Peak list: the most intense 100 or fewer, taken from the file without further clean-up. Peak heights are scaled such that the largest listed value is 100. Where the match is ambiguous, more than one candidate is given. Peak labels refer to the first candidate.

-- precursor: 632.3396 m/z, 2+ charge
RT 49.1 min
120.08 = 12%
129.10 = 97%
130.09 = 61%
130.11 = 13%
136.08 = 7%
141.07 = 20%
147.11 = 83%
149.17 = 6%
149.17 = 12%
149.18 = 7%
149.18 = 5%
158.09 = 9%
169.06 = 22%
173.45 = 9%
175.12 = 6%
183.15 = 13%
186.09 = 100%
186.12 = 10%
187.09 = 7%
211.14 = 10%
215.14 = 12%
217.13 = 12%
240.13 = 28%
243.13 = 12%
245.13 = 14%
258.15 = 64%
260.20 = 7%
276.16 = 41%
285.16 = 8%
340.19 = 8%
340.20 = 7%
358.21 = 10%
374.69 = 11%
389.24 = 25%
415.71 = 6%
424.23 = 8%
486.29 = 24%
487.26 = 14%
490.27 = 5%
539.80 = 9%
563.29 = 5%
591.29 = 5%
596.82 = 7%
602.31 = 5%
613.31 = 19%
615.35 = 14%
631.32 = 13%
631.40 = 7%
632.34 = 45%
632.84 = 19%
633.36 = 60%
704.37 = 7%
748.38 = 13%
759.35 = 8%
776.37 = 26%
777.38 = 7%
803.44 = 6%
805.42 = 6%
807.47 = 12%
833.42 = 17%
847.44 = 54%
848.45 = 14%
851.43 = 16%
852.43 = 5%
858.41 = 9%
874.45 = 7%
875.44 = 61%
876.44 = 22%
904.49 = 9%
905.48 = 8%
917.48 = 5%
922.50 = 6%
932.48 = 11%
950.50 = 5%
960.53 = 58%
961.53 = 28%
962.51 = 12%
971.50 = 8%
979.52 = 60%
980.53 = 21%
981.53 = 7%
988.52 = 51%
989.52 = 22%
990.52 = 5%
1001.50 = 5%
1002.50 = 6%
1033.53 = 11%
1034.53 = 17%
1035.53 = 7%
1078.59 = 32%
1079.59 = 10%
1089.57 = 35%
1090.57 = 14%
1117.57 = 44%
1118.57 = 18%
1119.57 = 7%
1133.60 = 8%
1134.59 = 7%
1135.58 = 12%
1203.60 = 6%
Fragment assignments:
129.10	y1-H2O
130.09	y1-NH3
130.11	y1-H2O+i
136.08	immonium Y
147.11	y1
158.09	a2
169.06	b2-NH3
186.09	b2
187.09	b2+i
215.14	internal LE-CO
243.13	internal LE
258.15	y2-H2O
276.16	y2
285.16	b3
389.24	y3
490.27	y8(2+)
539.80	y9(2+)
596.82	y10(2+)
613.31	b6
632.34	p(2+)
632.84	p(2+)+i
748.38	a7
759.35	b7-NH3
776.37	b7
777.38	b7+i
807.47	y6
847.44	a8
848.45	a8+i
858.41	b8-NH3
875.44	b8
876.44	b8+i
904.49	y7-H2O
905.48	y7-H2O+i
922.50	y7
960.53	a9
961.53	a9+i
971.50	b9-NH3
979.52	y8
980.53	y8+i
981.53	y8+2i
988.52	b9
989.52	b9+i
990.52	b9+2i
1078.59	y9
1079.59	y9+i
1089.57	a10
1090.57	a10+i
1117.57	b10
1118.57	b10+i
1119.57	b10+2i
ID: ANVGDRYVLEK
Match probability: 99%
PTMs: none | Monoisotopic mass: 1262.6619 Da | Precursor mass error: +2.2 ppm | Matched intensity: 71% | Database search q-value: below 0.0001 | Source protein: Phosphoglucosamine mutase (glmM, Q8R6A7) | Residues: 308-318 | Species: Fusobacterium nucleatum | Precursor neutral mass: 1262.665 Da | Residues whose order the peaks leave open: none

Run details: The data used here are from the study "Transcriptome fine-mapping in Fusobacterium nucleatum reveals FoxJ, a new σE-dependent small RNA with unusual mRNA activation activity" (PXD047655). The sample under study is from Fusobacterium nucleatum subsp. nucleatum ATCC 23726. The sample: strain: ATCC 23726; material: cells; genome: NZ_CP028109.1. The digesting enzyme was trypsin. Measured on Orbitrap Fusion (HCD).